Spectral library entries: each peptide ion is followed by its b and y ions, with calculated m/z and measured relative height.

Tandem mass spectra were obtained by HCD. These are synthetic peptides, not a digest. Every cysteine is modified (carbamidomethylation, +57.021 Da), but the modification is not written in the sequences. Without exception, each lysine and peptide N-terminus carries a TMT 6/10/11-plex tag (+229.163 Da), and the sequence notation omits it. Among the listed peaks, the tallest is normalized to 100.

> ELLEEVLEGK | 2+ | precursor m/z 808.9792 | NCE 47
359.213 100 b1
376.276 10 y1
433.297 29 y2
472.297 57 b2
562.340 13 y3
585.381 29 b3
675.424 10 y4
714.424 34 b4
774.492 4 y5
843.466 33 b5
903.535 2 y6
942.535 7 b6
1032.578 2 y7
1055.619 2 b7

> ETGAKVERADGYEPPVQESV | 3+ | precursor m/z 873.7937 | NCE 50
118.086 67 y1
205.118 83 y2
359.213 100 b1
460.260 31 b2
473.292 74 b5++
517.282 33 b3
522.826 35 b6++
587.348 47 b7++
588.319 34 b4
665.398 9 b8++
700.917 9 b9++
755.393 6 y7
758.430 41 b10++
786.941 15 b11++
868.473 13 b12++
932.994 12 b13++
945.577 7 b5
1173.688 7 b7

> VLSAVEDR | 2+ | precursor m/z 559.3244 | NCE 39
175.119 100 y1
290.146 57 y2
329.239 38 b1
419.188 2 y3
442.323 16 b2
518.257 2 y4
529.355 19 b3
589.294 4 y5
600.392 37 b4
676.326 10 y6
699.460 18 b5
789.410 17 y7
828.503 12 b6
943.530 12 b7

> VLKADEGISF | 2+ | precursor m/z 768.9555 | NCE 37
166.086 10 y1
253.118 11 y2
329.239 19 b1
442.323 12 b2
493.326 99 b5++
557.847 42 b6++
586.358 100 b7++
642.900 40 b8++
686.416 21 b9++
799.581 4 b3
870.618 3 b4
985.645 8 b5
1095.588 6 y8
1114.687 5 b6
1171.709 12 b7
1208.672 14 y9
1284.793 2 b8

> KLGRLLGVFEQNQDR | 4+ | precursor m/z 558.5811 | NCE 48
175.119 100 y1
290.146 12 y2
294.218 7 b1++
305.216 16 b4+++
342.911 2 b5+++
350.760 6 b2++
379.270 11 b3++
380.606 3 b6+++
399.613 17 b7+++
418.204 13 y3
432.636 6 b8+++
457.321 10 b4++
481.659 12 b9+++
513.863 4 b5++
524.673 9 b10+++
532.247 22 y4
570.405 10 b6++
587.428 7 b1
598.916 38 b7++
648.450 18 b8++
660.306 17 y5
721.984 7 b9++
786.505 6 b10++
789.349 9 y6
936.417 9 y7
1092.507 5 y9
1318.675 3 y11